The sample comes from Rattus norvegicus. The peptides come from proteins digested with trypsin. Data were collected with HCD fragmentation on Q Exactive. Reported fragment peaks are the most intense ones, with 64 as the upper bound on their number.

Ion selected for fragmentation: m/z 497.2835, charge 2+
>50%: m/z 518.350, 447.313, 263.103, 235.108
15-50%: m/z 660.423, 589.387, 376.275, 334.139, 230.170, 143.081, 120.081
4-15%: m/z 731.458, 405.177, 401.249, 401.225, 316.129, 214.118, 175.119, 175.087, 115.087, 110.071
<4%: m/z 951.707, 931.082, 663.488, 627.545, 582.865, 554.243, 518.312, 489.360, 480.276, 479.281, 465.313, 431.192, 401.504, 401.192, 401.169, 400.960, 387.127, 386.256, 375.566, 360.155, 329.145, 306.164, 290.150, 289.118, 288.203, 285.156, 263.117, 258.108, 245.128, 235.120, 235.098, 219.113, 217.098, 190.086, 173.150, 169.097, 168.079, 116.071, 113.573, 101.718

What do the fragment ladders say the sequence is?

The precursor at m/z 497.2835, charge 2+, has a neutral mass of 992.552 Da.

y series read C-terminus first; origin at water plus a proton (19.018):
y1 376.275: +357.257 = K(+229.16)
y2 447.313: +71.038 = A
y3 518.350: +71.037 = A
y4 589.387: +71.037 = A
y5 660.423: +71.036 = A
y6 731.458: +71.035 = A
Final y -> MH+: 262.10 = a gap that may be D + F (this step gives no order)

We read the b series from the N-terminus, starting from a proton (1.007):
b2 263.103: +262.096 = a gap that may be D + F, or M + M (this step gives no order)
b3 334.139: +71.036 = A
b4 405.177: +71.038 = A

Partial sequence: [262.096]AAAAAK[TMT6plex].

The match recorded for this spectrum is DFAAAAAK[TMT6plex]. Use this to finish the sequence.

262.096 = DF (calculated 262.095)
Whole peptide: calculated 992.549 Da, measured 992.552.

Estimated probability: 99%
Fragment matches: 376.275 is y1 | 447.313 is y2 | 518.350 is y3 | 589.387 is y4 | 660.423 is y5 | 731.458 is y6 | 263.103 is b2 | 334.139 is b3 | 405.177 is b4 | 316.129 is b3-H2O | 235.108 is a2 | 115.087 is internal AA-CO | 143.081 is internal AA | 214.118 is internal AAA | 219.113 is internal FA | 285.156 is internal AAAA | 290.150 is internal FAA | 120.081 is imm F | 230.170 is cleaved tag